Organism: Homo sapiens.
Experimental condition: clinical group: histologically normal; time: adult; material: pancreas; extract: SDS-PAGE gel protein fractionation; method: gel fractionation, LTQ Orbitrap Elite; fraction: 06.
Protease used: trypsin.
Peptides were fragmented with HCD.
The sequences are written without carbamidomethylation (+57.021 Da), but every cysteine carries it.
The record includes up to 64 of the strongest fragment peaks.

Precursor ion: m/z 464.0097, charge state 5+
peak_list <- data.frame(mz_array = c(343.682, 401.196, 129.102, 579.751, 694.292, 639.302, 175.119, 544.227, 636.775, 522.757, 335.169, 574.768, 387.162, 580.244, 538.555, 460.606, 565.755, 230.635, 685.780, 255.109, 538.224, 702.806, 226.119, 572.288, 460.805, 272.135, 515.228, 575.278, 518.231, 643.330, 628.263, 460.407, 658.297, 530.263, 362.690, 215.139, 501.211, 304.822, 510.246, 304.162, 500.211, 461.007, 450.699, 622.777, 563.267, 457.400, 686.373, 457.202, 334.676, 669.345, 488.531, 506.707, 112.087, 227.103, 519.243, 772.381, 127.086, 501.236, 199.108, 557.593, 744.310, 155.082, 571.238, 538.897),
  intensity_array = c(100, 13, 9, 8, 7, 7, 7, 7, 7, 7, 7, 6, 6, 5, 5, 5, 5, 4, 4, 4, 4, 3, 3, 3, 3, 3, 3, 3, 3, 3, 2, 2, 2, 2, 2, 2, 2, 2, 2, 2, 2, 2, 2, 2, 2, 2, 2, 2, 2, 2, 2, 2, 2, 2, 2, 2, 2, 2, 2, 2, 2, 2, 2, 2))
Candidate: DRDNQDREENDKDPERER (0.99)
Mods: none
Elemental formula: C88H142N34O40
Error: -0.1 ppm
Explained intensity: 58%
From protein: Eukaryotic translation initiation factor 3 subunit A (EIF3A, Q14152)
Position in protein: 1210-1227
Species: Homo sapiens
Marked peaks: 112.087 imm R-NH3; 175.119 y1; 199.108 internal PE-CO; 227.103 internal PE; 230.635 y3++; 255.109 b2-NH3; 272.135 b2; 304.162 y2; 334.676 y5-H2O++; 335.169 y5-NH3++; 343.682 y5++; 387.162 b3; 401.196 y6++; 450.699 b7++; 460.407 precursor-H2O^5; 460.606 precursor-NH3^5; 460.805 precursor-NH3^5 isotope; 461.007 precursor-NH3^5 2nd isotope; 501.211 b4; 506.707 b8-NH3++; 522.757 y8++; 544.227 b13+++